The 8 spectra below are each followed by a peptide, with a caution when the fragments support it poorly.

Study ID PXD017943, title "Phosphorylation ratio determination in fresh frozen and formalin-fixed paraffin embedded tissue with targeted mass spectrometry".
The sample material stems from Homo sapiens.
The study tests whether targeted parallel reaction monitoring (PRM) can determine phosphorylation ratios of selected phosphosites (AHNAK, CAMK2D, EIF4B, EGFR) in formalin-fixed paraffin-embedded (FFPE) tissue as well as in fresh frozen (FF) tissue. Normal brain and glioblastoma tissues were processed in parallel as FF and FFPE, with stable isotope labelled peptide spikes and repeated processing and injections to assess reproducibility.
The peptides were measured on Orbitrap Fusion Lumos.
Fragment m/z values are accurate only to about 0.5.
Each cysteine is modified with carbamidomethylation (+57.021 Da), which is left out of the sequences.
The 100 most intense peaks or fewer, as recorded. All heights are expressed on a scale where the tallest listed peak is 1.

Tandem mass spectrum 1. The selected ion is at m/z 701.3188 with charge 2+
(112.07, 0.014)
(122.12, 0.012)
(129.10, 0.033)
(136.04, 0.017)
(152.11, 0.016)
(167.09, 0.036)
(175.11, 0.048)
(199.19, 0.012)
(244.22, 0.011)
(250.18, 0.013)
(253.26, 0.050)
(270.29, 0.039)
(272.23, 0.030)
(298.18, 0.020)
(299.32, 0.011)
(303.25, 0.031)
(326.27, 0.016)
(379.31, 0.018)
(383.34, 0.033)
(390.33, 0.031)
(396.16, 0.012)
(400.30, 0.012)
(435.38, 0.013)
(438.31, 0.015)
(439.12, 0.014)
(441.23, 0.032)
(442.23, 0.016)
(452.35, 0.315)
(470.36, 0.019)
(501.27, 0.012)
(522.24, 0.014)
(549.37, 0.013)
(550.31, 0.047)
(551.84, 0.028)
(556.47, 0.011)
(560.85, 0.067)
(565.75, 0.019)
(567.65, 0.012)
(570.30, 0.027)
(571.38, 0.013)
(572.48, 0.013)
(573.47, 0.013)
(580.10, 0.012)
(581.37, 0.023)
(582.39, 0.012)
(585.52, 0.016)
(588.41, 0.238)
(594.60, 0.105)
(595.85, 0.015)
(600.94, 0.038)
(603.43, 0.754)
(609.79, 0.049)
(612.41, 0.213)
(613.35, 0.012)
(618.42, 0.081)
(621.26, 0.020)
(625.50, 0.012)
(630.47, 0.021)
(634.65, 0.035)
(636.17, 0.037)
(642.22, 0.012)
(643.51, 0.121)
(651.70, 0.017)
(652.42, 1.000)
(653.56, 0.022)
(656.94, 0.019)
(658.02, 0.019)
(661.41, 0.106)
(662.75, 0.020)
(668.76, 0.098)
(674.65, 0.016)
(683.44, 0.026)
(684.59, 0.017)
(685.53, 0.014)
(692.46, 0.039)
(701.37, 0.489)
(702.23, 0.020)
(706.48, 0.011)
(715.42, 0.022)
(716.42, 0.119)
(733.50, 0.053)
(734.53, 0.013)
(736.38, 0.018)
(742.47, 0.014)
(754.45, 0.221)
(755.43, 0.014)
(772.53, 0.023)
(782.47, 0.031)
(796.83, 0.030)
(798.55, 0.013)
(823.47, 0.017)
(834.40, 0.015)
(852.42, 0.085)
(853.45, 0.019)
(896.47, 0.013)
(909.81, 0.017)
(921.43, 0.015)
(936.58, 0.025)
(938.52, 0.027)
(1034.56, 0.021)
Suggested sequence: LRLS(ph)PS(ph)PTSQR, 0.85 or LRLS(ph)PSPT(ph)SQR, 0.05 or LRLS(ph)PSPTS(ph)QR, 0.05
Formula: C52H94N18O23P2
Matched intensity: 42%
Protein match: Prelamin-A/C (LMNA, P02545)
Fragment ions (top candidate): 175.11: y1; 253.26: b2-NH3; 270.29: b2; 303.25: y2; 383.34: b3; 390.33: y3; 452.35: b4-H3PO4; 549.37: b5-H3PO4; 550.31: b4; 570.30: y5-H2O; 588.41: y5; 630.47: b5-NH3; 652.42: precursor-H3PO4++; 692.46: precursor-H2O++; 716.42: b6-H3PO4; 754.45: y7-H3PO4; 755.43: y7-H3PO4 isotope; 852.42: y7; 853.45: y7 isotope; 921.43: y8-H3PO4; 1034.56: y9-H3PO4

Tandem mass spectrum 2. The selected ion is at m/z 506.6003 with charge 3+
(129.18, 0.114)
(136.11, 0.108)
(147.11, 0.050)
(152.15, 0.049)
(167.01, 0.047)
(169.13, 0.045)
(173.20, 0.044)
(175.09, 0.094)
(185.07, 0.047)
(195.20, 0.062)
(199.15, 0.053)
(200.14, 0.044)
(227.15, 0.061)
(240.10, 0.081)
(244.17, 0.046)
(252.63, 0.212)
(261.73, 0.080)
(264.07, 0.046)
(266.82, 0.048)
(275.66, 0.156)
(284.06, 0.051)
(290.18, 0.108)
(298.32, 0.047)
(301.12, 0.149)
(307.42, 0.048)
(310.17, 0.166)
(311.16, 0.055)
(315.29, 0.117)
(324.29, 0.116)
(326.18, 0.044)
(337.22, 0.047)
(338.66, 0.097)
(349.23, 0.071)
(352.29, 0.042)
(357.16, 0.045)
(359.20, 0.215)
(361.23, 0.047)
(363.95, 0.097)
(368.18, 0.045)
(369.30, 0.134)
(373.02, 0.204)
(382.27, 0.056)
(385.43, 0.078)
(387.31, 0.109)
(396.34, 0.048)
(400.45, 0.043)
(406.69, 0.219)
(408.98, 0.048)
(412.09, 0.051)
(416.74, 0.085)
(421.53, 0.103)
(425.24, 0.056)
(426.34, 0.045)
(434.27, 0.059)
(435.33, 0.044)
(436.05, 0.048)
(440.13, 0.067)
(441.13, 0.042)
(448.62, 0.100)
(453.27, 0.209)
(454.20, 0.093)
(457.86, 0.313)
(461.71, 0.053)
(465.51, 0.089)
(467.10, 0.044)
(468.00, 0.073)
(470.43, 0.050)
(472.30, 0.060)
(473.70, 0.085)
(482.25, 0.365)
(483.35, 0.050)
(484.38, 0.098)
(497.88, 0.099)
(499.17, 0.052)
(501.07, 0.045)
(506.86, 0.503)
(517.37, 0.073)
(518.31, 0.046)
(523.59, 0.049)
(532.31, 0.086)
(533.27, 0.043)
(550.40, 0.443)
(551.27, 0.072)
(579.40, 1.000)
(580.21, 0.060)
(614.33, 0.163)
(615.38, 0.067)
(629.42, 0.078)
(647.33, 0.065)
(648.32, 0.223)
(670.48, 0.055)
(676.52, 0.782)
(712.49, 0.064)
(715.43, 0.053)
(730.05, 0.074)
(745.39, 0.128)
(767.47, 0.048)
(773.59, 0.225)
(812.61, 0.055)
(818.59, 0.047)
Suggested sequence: KAPSS(ph)PPPPPPPLR, 0.50 or KAPS(ph)SPPPPPPPLR, 0.45
Protein match: Protein Shroom2 (SHROOM2, Q13796)
Fragment ions (top candidate): 175.09: y1; 227.15: b5-H3PO4++; 275.66: b6-H3PO4++; 324.29: b7-H3PO4++; 373.02: b8-H3PO4++ or b7++; 387.31: y7++; 421.53: b9-H3PO4++ or b8++; 453.27: b5-H3PO4; 482.25: y4; 483.35: y4 isotope; 484.38: y9++; 550.40: b6-H3PO4; 579.40: y5; 580.21: y5 isotope; 648.32: b6; 676.52: y6; 745.39: b7; 773.59: y7

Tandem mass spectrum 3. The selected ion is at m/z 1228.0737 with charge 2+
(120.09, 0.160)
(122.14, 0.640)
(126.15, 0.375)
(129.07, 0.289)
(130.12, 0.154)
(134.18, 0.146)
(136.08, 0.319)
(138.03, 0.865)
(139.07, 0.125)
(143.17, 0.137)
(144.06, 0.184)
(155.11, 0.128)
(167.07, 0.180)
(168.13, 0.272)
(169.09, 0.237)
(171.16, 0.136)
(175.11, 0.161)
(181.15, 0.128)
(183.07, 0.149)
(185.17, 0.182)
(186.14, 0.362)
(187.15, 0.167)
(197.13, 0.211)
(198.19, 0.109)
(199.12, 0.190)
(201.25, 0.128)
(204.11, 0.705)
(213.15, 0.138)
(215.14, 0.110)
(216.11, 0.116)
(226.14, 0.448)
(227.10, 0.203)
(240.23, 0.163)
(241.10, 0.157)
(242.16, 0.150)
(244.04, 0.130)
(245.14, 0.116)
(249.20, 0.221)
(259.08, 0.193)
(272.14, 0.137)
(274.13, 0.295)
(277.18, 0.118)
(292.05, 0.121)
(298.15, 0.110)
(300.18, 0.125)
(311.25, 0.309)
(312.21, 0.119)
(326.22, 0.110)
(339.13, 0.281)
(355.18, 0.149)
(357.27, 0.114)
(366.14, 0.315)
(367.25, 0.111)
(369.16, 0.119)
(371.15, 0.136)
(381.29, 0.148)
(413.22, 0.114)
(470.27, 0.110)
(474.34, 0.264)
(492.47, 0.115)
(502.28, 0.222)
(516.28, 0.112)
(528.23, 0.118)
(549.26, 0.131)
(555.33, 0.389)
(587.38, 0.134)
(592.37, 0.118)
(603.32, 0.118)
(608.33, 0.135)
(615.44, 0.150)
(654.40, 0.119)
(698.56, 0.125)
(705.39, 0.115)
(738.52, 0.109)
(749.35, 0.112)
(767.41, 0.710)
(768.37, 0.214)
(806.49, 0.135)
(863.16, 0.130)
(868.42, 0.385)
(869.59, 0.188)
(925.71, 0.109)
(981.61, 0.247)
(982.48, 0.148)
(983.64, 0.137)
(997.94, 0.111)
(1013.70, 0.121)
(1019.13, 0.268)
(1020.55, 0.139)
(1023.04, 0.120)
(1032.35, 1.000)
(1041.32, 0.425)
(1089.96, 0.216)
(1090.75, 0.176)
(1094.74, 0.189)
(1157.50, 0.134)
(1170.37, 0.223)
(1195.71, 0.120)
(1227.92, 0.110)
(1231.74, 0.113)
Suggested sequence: YLPGAITS(ph)PDEHILTPDSSFSK, 0.55 or YLPGAIT(ph)SPDEHILTPDSSFSK, 0.40
Protein match: Microtubule-associated protein 1A (MAP1A, P78559)
Fragment ions (top candidate): 120.09: imm(F); 249.20: a2; 277.18: b2; 381.29: y3; 413.22: b4-H2O; 474.34: a5; 502.28: b5; 555.33: y5; 587.38: a6; 615.44: b6; 749.35: y7-H2O; 767.41: y7; 768.37: y7 isotope; 868.42: y8; 869.59: y8 isotope; 981.61: y9; 982.48: y9 isotope; 1041.32: y20-H3PO4++ or y19++; 1094.74: y10; 1231.74: y11

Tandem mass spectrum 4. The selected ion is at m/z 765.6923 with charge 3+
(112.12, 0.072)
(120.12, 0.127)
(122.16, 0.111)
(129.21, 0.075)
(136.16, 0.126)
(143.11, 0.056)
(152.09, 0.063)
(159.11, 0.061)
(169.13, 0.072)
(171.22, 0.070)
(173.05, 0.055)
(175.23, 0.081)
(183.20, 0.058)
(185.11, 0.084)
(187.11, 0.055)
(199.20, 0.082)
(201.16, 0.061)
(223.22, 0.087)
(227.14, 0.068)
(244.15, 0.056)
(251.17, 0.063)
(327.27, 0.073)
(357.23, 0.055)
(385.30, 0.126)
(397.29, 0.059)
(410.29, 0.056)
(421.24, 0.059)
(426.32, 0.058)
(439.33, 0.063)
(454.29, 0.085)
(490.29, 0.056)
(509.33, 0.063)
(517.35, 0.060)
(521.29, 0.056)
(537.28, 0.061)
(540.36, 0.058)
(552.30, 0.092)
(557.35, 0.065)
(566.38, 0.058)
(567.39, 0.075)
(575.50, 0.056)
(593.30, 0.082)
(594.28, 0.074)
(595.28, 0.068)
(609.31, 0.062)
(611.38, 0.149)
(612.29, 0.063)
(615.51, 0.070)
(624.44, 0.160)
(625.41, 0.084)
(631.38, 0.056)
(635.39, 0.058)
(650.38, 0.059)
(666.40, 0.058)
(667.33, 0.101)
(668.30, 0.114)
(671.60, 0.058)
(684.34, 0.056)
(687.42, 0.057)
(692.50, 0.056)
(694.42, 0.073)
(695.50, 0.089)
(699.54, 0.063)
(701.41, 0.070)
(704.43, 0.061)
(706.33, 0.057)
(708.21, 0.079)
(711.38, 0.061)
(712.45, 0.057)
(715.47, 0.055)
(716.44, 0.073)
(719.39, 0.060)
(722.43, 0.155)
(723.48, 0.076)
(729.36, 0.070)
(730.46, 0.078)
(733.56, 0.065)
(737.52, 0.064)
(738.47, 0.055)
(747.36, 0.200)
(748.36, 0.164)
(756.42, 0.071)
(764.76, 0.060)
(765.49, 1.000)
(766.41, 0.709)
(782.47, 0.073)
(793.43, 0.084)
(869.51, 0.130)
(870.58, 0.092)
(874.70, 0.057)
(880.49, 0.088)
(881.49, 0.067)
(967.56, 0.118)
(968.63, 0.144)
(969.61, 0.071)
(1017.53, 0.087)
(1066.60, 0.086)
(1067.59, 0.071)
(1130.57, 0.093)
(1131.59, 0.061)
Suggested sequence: SYSTSS(ph)PINIVVSSAGLS(ph)PIR, 0.55 or SYSTS(ph)SPINIVVSSAGLS(ph)PIR, 0.20 or SYS(ph)TSSPINIVVSSAGLS(ph)PIR, 0.10 or SYST(ph)SSPINIVVSSAGLS(ph)PIR, 0.05
Protein match: Catenin delta-2 (CTNND2, Q9UQB3)
Fragment ions (top candidate): 136.16: imm(Y); 175.23: y1; 223.22: a2; 251.17: b2; 385.30: y3; 397.29: y7++; 421.24: b4-H2O; 439.33: b4; 454.29: y4-H3PO4; 552.30: y4; 567.39: y5-H3PO4; 615.51: b11++; 624.44: y6-H3PO4; 625.41: y6-H3PO4 isotope; 695.50: y7-H3PO4; 722.43: y6; 723.48: y6 isotope; 782.47: y8-H3PO4; 793.43: y7; 869.51: y9-H3PO4; 870.58: y9-H3PO4 isotope; 880.49: y8; 967.56: y9; 1017.53: b9; 1066.60: y10; 1130.57: b10

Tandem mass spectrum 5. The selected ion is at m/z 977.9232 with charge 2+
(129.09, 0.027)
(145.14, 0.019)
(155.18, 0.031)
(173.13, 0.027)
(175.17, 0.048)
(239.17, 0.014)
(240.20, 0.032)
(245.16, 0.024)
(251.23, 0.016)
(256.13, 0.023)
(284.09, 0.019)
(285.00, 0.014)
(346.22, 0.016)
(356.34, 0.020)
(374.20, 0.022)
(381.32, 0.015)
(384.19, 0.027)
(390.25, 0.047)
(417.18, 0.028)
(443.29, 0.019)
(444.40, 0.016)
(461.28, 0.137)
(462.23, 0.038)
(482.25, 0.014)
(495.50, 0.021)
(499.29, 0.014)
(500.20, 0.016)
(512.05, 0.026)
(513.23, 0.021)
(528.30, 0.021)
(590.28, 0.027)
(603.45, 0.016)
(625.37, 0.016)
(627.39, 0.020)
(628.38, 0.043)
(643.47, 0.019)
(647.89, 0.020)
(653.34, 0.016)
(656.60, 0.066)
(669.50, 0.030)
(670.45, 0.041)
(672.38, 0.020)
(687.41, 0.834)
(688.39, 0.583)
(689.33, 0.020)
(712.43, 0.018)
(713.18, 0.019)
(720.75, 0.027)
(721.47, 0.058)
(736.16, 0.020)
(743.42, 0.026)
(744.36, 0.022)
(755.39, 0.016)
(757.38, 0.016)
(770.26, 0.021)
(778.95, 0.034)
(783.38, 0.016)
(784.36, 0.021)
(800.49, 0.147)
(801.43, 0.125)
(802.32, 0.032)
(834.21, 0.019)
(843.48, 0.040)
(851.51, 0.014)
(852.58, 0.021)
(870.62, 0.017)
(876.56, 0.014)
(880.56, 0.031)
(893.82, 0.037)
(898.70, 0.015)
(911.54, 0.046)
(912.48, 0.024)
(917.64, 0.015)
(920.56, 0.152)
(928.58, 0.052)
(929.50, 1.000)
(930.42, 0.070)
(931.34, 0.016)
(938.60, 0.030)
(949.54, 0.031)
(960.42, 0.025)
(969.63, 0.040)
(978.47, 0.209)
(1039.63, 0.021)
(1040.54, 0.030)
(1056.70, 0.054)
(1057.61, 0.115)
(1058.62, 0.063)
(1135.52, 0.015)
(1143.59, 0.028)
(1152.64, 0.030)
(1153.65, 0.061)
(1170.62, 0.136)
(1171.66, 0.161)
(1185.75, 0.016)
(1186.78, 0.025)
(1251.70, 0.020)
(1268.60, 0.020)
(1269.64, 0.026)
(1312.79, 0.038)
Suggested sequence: ATEDEGS(ph)EQKIPEATNR, 0.99
Formula: C75H124N23O36P
Matched intensity: 33%
Protein match: Antithrombin-III (SERPINC1, P01008)
Fragment ions: 155.18: b2-H2O; 173.13: b2; 175.17: y1; 390.25: y3; 417.18: b4; 461.28: y4; 462.23: y4 isotope; 528.30: b5-H2O; 590.28: y5; 670.45: y6-NH3; 672.38: b7-H3PO4; 687.41: y6; 770.26: b7; 800.49: y7; 911.54: y8-NH3; 912.48: y8-NH3 isotope; 928.58: y8; 1039.63: y9-NH3; 1056.70: y9; 1057.61: b10-H3PO4; 1058.62: b10-H3PO4 isotope; 1170.62: b11-H3PO4; 1268.60: b11

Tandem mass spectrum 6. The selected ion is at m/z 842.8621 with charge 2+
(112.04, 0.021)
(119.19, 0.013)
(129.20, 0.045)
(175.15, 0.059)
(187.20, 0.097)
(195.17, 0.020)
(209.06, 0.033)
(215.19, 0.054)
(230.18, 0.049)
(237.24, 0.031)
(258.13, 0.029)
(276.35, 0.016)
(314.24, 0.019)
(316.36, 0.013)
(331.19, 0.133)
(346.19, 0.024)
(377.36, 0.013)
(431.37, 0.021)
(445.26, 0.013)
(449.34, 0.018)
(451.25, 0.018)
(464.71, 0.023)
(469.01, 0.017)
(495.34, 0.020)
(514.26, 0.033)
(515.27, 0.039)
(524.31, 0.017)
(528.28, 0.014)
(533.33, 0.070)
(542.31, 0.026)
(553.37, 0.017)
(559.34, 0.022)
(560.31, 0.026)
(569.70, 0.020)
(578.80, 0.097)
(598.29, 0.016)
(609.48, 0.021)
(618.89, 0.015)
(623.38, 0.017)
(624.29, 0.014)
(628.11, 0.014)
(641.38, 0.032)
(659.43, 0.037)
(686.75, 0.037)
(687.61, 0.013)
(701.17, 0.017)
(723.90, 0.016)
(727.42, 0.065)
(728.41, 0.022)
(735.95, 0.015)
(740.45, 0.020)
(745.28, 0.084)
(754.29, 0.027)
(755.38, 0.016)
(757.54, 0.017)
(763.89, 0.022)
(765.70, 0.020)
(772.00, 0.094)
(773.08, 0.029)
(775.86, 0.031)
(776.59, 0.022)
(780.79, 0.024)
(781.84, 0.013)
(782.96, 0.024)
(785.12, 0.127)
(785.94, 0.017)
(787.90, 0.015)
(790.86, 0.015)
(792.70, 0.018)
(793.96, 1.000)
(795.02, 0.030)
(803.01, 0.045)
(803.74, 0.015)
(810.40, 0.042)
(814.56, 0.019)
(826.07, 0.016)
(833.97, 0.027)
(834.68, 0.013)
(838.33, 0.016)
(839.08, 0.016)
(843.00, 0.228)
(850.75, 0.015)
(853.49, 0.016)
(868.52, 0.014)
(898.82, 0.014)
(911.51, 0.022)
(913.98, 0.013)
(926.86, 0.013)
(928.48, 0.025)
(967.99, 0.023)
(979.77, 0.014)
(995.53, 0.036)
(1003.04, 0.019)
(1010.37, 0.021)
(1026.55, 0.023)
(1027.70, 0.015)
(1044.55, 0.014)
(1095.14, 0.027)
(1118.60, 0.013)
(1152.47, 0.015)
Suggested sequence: TLTDEVNS(ph)PDSDRR, 0.98
Formula: C63H106N21O31P
Matched intensity: 49%
Protein match: SWI/SNF complex subunit SMARCC2 (SMARCC2, Q8TAQ2)
Fragment ions: 175.15: y1; 187.20: a2; 215.19: b2; 331.19: y2; 431.37: b4; 464.71: y8-H3PO4++; 515.27: y4-H2O; 533.33: y4; 542.31: b5-H2O; 560.31: b5; 578.80: y10-H3PO4++; 641.38: b6-H2O; 659.43: b6; 727.42: y6-H2O; 745.28: y6; 793.96: precursor-H3PO4++; 833.97: precursor-H2O++; 928.48: y8-H3PO4; 1026.55: y8; 1027.70: y8 isotope

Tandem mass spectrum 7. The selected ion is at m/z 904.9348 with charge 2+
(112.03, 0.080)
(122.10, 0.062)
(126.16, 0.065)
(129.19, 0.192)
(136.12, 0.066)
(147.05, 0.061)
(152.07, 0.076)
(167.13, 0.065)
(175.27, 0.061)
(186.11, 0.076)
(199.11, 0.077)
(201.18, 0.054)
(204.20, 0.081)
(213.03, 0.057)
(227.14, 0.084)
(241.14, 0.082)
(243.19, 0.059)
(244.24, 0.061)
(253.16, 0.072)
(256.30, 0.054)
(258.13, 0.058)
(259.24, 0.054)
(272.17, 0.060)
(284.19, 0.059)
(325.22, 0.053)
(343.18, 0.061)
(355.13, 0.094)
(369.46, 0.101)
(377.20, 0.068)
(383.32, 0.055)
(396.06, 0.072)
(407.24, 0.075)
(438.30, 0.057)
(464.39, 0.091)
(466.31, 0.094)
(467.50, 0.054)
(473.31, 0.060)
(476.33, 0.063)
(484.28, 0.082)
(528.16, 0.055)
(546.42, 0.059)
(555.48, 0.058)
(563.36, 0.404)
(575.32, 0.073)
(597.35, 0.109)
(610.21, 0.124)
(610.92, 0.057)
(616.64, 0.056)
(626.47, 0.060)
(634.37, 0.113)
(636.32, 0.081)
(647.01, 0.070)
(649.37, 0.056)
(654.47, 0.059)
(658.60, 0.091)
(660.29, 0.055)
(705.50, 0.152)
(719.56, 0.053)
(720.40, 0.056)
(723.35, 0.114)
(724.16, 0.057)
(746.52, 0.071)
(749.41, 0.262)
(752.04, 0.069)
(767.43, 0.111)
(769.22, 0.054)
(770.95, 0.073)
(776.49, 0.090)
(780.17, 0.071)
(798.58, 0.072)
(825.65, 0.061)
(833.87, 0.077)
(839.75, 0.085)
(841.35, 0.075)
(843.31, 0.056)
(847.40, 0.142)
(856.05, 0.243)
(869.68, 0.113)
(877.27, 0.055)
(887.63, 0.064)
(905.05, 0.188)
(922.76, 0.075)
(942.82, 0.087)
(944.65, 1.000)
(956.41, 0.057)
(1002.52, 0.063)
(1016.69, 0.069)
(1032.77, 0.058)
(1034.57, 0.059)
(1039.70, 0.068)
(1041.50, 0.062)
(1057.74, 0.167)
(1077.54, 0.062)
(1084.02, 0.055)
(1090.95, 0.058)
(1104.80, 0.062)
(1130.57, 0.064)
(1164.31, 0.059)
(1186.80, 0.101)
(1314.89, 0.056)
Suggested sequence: TS(ph)PEQELPAAAAPPPPR, 0.90 or T(ph)SPEQELPAAAAPPPPR, 0.10
Formula: C76H122N21O28P
Matched intensity: 35%
Protein match: Sodium- and chloride-dependent glycine transporter 2 (SLC6A5, Q9Y345)
Fragment ions (top candidate): 175.27: y1; 241.14: a2; 272.17: y2; 369.46: y3; 466.31: y4; 546.42: y5-NH3; 563.36: y5; 634.37: y6; 654.47: b6-H3PO4; 705.50: y7; 767.43: b7-H3PO4; 776.49: y8; 847.40: b7-H2O or y9; 856.05: precursor-H3PO4++; 944.65: y10; 1057.74: y11; 1077.54: b11-H3PO4; 1186.80: y12; 1314.89: y13

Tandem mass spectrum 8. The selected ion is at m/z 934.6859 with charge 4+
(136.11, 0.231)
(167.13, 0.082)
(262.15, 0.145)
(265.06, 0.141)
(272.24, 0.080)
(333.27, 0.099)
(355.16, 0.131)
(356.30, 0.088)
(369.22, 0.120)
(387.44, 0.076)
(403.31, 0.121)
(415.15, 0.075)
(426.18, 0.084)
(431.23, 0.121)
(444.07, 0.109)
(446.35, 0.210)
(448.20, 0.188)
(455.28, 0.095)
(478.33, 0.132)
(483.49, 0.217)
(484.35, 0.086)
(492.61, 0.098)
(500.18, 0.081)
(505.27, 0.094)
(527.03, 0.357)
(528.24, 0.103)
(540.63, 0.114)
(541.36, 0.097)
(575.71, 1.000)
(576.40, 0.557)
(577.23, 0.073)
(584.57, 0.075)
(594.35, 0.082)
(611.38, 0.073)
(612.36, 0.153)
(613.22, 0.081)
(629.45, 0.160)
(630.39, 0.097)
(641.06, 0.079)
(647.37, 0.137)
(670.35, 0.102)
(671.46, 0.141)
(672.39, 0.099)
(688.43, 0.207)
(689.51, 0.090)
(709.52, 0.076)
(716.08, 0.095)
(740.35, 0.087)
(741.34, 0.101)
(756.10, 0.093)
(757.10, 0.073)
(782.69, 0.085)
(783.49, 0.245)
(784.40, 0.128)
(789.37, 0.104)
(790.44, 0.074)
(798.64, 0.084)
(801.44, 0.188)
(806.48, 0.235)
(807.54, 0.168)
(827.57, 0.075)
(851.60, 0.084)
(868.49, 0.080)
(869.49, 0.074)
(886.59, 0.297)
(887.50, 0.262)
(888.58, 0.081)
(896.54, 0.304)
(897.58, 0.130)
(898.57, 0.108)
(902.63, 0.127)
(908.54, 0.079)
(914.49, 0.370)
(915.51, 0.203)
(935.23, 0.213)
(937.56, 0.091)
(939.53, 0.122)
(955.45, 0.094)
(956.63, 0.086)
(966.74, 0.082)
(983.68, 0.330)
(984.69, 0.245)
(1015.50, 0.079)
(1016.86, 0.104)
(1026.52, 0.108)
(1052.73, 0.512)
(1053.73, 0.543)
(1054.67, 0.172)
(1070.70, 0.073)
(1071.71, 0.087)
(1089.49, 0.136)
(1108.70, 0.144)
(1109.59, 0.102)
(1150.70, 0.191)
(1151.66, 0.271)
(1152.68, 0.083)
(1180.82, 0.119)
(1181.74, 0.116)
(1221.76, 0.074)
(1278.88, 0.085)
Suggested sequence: EGSLGDELLPLGYSEPEQQEGASAGAPS(ph)PTLELASR, 0.95
Formula: C156H248N41O63P
Matched intensity: 40%
Protein match: BTB/POZ domain-containing protein KCTD12 (KCTD12, Q96CX2)
Fragment ions: 136.11: imm(Y); 262.15: y2; 333.27: y3; 369.22: b4-H2O; 387.44: b4; 426.18: b5-H2O; 444.07: y8++ or b5; 446.35: y4; 527.03: y10-H3PO4++; 541.36: b6-H2O; 575.71: y5 or y10++; 611.38: y11++; 688.43: y6 or b7; 789.37: y7; 801.44: b8; 886.59: y8; 896.54: b9-H2O; 897.58: b9-H2O isotope; 914.49: b9; 915.51: b9 isotope; 1052.73: y10-H3PO4; 1053.73: y9; 1054.67: y9 isotope; 1150.70: y10 or b22++; 1180.82: y12-H3PO4; 1221.76: y11